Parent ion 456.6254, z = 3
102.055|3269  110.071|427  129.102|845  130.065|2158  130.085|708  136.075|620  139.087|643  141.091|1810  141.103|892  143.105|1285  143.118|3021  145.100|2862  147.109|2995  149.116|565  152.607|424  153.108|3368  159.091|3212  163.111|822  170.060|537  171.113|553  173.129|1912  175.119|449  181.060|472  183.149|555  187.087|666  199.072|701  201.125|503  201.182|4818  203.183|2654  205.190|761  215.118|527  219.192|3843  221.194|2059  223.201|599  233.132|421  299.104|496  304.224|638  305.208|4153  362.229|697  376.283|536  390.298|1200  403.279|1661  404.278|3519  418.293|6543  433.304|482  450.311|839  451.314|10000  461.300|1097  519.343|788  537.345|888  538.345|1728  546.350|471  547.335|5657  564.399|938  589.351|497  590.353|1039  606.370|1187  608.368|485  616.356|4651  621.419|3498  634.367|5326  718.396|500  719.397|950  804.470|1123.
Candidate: (itraq8)-IESIGLK(itraq8)
ID confidence: 50%
Not ruled out: (itraq8)-IESLGIK(itraq8) (confidence 50%)
I/L variants: identical fragment masses.
Peaks accounted for under the best match:
102.055|3269(imm(E))  110.071|427(?)  129.102|845(?)  130.065|2158(?)  130.085|708(?)  136.075|620(?)  139.087|643(?)  141.091|1810(?)  141.103|892(?)  143.105|1285(?)  143.118|3021(?)  145.100|2862(?)  147.109|2995(?)  149.116|565(?)  152.607|424(?)  153.108|3368(?)  159.091|3212(?)  163.111|822(?)  170.060|537(?)  171.113|553(?)  173.129|1912(?)  175.119|449(?)  181.060|472(?)  183.149|555(?)  187.087|666(?)  199.072|701(?)  201.125|503(?)  201.182|4818(?)  203.183|2654(?)  205.190|761(?)  215.118|527(?)  219.192|3843(?)  221.194|2059(?)  223.201|599(?)  233.132|421(?)  299.104|496(?)  304.224|638(?)  305.208|4153(intact tag)  362.229|697(?)  376.283|536(?)  390.298|1200(a1+)  403.279|1661(?)  404.278|3519(?)  418.293|6543(b1+)  433.304|482(y1-H2O+)  450.311|839(?)  451.314|10000(y1+)  461.300|1097(?)  519.343|788(a2+)  537.345|888(?)  538.345|1728(?)  546.350|471(?)  547.335|5657(b2+)  564.399|938(y2+)  589.351|497(?)  590.353|1039(?)  606.370|1187(a3+)  608.368|485(?)  616.356|4651(b3-H2O+)  621.419|3498(y3+)  634.367|5326(b3+)  718.396|500(?)  719.397|950(?)  804.470|1123(b5+).

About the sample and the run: In terms of species, the sample is from Capra hircus. Conditions of this sample: strain: Anhui white goat; material: ovary; itraq mix: prepubertal and pubertal ovaries. The digesting enzyme was trypsin. Data were collected on Q Exactive HF.